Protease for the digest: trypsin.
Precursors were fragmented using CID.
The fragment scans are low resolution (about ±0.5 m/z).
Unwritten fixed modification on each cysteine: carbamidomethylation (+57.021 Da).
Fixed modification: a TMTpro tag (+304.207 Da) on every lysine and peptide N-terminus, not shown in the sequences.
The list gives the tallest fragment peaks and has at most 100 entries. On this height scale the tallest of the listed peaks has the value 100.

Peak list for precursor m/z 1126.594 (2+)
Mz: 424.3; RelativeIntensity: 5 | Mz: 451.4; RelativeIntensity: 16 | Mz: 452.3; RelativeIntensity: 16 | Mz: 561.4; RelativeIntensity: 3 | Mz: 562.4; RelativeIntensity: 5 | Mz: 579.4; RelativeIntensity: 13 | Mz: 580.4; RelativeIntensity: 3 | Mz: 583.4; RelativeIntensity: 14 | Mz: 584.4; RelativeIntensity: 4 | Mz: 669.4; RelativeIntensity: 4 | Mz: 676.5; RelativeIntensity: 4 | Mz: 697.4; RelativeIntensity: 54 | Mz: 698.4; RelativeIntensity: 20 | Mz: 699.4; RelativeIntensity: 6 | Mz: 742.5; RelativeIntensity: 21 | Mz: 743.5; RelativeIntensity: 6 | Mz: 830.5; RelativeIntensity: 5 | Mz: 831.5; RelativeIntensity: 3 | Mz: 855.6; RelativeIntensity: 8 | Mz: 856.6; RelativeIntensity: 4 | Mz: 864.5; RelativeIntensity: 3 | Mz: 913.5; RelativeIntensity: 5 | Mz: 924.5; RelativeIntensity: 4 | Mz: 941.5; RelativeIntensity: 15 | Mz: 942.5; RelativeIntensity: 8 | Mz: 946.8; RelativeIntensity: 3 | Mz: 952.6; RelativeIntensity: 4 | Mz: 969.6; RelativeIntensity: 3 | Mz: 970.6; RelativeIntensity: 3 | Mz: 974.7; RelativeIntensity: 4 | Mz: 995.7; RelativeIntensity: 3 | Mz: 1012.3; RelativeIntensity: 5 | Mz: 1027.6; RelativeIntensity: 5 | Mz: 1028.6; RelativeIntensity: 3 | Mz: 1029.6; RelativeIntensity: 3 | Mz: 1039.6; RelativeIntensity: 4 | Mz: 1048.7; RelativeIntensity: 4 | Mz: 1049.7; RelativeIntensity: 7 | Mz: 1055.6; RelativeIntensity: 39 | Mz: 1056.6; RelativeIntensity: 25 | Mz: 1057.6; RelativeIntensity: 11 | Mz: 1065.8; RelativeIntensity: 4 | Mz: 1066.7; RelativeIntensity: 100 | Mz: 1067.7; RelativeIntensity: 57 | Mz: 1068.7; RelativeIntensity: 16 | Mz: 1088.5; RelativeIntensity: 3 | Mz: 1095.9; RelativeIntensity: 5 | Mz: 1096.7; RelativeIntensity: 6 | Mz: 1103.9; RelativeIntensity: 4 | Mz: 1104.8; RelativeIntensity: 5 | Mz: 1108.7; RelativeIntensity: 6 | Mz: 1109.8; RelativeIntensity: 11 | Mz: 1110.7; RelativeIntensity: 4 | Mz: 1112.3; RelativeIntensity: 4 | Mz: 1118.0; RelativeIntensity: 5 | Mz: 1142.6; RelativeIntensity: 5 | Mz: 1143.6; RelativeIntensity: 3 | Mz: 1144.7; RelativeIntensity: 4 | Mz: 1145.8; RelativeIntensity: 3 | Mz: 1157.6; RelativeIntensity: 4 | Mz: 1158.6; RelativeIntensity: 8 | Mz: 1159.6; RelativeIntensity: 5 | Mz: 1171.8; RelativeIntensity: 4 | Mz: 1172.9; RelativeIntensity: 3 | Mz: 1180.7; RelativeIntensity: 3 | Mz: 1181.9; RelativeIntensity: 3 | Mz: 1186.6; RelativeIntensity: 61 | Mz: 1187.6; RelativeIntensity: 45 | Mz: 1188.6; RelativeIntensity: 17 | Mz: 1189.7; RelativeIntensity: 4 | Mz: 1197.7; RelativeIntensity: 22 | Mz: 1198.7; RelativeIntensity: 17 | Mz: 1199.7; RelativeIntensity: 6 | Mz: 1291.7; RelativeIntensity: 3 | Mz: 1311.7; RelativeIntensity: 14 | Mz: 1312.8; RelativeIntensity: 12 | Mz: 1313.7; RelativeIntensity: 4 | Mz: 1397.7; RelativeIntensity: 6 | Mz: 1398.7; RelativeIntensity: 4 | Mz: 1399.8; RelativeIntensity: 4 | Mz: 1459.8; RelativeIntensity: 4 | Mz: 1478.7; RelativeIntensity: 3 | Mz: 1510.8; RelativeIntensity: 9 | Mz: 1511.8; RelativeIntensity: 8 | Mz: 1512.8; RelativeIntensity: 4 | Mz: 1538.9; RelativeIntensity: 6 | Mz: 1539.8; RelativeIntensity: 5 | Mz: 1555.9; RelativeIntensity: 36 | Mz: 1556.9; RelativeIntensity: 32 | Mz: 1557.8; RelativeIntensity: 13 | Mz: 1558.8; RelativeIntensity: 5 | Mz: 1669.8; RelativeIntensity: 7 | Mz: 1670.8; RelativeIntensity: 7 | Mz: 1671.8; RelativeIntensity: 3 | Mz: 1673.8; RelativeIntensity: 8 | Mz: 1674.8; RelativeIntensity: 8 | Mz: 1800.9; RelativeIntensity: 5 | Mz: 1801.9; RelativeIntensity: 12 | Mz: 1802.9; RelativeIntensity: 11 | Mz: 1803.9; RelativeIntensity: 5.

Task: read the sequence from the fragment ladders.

A precursor at m/z 1126.594 with charge 2+ means a neutral mass of 2251.173 Da.

y series from the C-terminal end, starting value H2O + H+ (19.018):
y1 451.4: +432.4 = K(+304.21)
y2 579.4: +128.0 = Q
y3 742.5: +163.1 = Y
y4 855.6: +113.1 = L/I
y5 969.6: +114.0 = N
y6 1066.7: +97.1 = P
y7 1197.7: +131.0 = M
y8 1311.7: +114.0 = N
y10 1555.9: +244.2 = a gap that could be D + E, or F + P, or L/I + M, or M(+15.99) + P
y11 1669.8: +113.9 = N
y12 1800.9: +131.1 = M
Going from the last y ion to the whole peptide (MH+): 451.3 = F with the terminal +304.21

In the b series, reading runs from the N-terminus and begins at a proton (1.007):
b1 452.3: +451.3 = F with the terminal +304.21
b2 583.4: +131.1 = M
b3 697.4: +114.0 = N
b5 941.5: +244.1 = a gap that could be D + E, or F + P, or L/I + M, or M(+15.99) + P
b6 1055.6: +114.1 = N
b7 1186.6: +131.0 = M
b9 1397.7: +211.1 = a gap that could be N + P
b10 1510.8: +113.1 = L/I
b11 1673.8: +163.0 = Y
b12 1801.9: +128.1 = Q
Last b -> MH+ - H2O (whole peptide): 432.3 = K(+304.21)

The steps fix FMN[gap 244.1]NMPNLYQK, where a mass stands for residues that they leave open. Read L as L or I.

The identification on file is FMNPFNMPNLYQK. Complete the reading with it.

PF accounts for the 244.1 gap (calc. 244.121).
Total: 2251.178 Da calculated, 2251.173 Da from the precursor.

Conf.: 0.99
Identified fragments: y1 = 451.4, y2 = 579.4, y3 = 742.5, y4 = 855.6, y5 = 969.6, y6 = 1066.7, y7 = 1197.7, y8 = 1311.7, y10 = 1555.9, y11 = 1669.8, y12 = 1800.9, b1 = 452.3, b2 = 583.4, b3 = 697.4, b5 = 941.5, b6 = 1055.6, b7 = 1186.6, b9 = 1397.7, b10 = 1510.8, b11 = 1673.8, b12 = 1801.9, y2-H2O = 561.4, y2-NH3 = 562.4, y5-NH3 = 952.6, y6-H2O = 1048.7, y6-NH3 = 1049.7, y7-NH3 = 1180.7, y10-NH3 = 1538.9, b5-NH3 = 924.5, a1 = 424.3, a3 = 669.4, a5 = 913.5, a7 = 1158.6, y2 isotope = 580.4, b2 isotope = 584.4, b3 isotope = 698.4, y3 isotope = 743.5, y4 isotope = 856.6, b5 isotope = 942.5, b6 isotope = 1056.6, y6 isotope = 1067.7, b7 isotope = 1187.6, y7 isotope = 1198.7, y8 isotope = 1312.8, b9 isotope = 1398.7, b10 isotope = 1511.8, y10-NH3 isotope = 1539.8, y10 isotope = 1556.9, y11 isotope = 1670.8, b11 isotope = 1674.8, b12 isotope = 1802.9